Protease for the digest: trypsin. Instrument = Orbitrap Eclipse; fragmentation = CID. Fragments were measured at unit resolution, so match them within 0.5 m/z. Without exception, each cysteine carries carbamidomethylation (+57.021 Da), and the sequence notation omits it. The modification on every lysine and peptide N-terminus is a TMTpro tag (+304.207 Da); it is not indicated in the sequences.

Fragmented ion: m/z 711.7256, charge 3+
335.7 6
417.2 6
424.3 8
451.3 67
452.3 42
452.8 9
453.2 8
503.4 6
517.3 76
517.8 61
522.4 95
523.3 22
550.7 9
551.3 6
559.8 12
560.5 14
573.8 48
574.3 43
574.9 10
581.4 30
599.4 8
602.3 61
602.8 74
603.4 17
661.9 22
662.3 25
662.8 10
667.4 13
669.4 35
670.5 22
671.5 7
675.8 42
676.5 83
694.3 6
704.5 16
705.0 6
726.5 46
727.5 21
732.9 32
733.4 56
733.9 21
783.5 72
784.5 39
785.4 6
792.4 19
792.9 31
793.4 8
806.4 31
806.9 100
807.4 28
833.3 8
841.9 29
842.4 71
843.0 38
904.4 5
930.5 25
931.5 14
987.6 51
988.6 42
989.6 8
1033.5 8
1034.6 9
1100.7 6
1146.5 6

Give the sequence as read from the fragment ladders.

For the precursor at m/z 711.7256 in charge state 3+, the neutral mass is 2132.155 Da.

With water plus a proton (19.018) as the starting point, the y ladder from the C-terminus reads:
y1 451.3: +432.3 = K(+304.21)
y2 522.4: +71.1 = A
y3 669.4: +147.0 = F
y4 726.5: +57.1 = G
y5 783.5: +57.0 = G
y6 930.5: +147.0 = F
y7 987.6: +57.1 = G
y8 1100.7: +113.1 = L/I
Whole peptide (MH+) minus the last y ion: 1032.5 = an unresolved gap

The b ions, taken from the N-terminus, build up from a proton (1.007):
b ion 904.4: +903.4 = an unresolved gap
b ion 1033.5: +129.1 = E
b ion 1146.5: +113.0 = L/I

That gives [903.4]ELGFGGFAK; these steps do not settle the rest. L is written for L/I.

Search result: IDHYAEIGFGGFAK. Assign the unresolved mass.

- [+304.2071]-IDHYA: calculated 903.478, observed 903.4
Peptide mass: 2132.155 Da (calculated).

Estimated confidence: 99%
Annotation:
b4^2+: 417.2
y1: 451.3
b5^2+: 452.8
b6^2+: 517.3
y2: 522.4
y2 13C: 523.3
y8^2+: 550.7
b7^2+: 573.8
b8^2+: 602.8
y3: 669.4
b9^2+: 675.8
b10^2+: 704.5
y4: 726.5
y4 13C: 727.5
b11^2+ or y11^2+: 732.9
y5: 783.5
y5 13C: 784.5
b12^2+: 806.9
b13^2+: 841.9
b5: 904.4
y6: 930.5
y6 13C: 931.5
y7: 987.6
b6: 1033.5
y8: 1100.7
b7: 1146.5